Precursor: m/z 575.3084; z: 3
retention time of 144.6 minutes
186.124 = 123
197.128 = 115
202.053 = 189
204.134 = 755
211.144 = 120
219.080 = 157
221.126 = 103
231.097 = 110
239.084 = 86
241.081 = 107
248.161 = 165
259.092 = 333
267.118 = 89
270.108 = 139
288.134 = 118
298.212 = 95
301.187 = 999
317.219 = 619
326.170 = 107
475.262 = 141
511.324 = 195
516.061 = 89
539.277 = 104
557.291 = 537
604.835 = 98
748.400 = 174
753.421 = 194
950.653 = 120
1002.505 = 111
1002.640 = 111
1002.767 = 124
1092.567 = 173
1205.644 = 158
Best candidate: AM[+15.9949]PSLHELASSLGIPGK
Confidence: probable
Modifications: oxidation on M2 | Formula: C75H126N20O24S | Calculated monoisotopic mass: 1722.8975 Da | Bonds covered: 4 of 16 | Measured neutral mass: 1722.903 Da | Order not fixed by the main ion series: A1-M2, P3-L5, H6-I14, G16-K17
Matched peaks:
186.124 = 123 = y2-H2O
197.128 = 115 = ?
202.053 = 189 = ?
204.134 = 755 = y2
211.144 = 120 = ?
219.080 = 157 = b2
221.126 = 103 = ?
231.097 = 110 = ?
239.084 = 86 = ?
241.081 = 107 = ?
248.161 = 165 = ?
259.092 = 333 = ?
267.118 = 89 = ?
270.108 = 139 = ?
288.134 = 118 = ?
298.212 = 95 = ?
301.187 = 999 = y3
317.219 = 619 = ?
326.170 = 107 = ?
475.262 = 141 = ?
511.324 = 195 = ?
516.061 = 89 = ?
539.277 = 104 = ?
557.291 = 537 = ?
604.835 = 98 = y12(2+)
748.400 = 174 = ?
753.421 = 194 = y15(2+)
950.653 = 120 = ?
1002.505 = 111 = ?
1002.640 = 111 = ?
1002.767 = 124 = ?
1092.567 = 173 = ?
1205.644 = 158 = ?

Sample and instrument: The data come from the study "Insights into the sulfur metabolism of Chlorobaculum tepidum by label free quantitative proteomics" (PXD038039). Taxonomy: Chlorobaculum tepidum TLS. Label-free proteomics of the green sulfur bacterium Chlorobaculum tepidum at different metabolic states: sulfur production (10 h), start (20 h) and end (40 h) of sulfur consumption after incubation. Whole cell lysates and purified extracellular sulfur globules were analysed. Recorded for this sample: material: whole cell lysate; time: 40 hours post incubation. Proteolysis: trypsin. Precursors were fragmented using HCD.